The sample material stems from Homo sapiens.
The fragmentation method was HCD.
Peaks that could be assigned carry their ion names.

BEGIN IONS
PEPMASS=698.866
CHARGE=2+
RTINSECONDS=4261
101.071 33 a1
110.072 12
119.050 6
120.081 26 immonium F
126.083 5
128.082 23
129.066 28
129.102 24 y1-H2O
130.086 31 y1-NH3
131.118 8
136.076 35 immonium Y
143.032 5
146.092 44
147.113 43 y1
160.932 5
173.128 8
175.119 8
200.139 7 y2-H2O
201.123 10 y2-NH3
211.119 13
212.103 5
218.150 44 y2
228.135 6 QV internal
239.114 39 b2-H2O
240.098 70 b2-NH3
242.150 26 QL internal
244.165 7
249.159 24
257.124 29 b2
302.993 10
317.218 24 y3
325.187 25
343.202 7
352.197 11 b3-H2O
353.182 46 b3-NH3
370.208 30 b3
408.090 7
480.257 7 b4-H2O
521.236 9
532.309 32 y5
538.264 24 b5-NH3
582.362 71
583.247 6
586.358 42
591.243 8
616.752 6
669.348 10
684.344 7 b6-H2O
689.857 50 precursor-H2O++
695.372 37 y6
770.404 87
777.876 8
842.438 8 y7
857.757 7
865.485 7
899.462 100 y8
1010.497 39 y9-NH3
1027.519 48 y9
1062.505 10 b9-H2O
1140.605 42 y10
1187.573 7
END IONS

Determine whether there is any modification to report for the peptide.
No, nothing to report.

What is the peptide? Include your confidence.
- QQLQGFYSQVAK: almost certain, 99%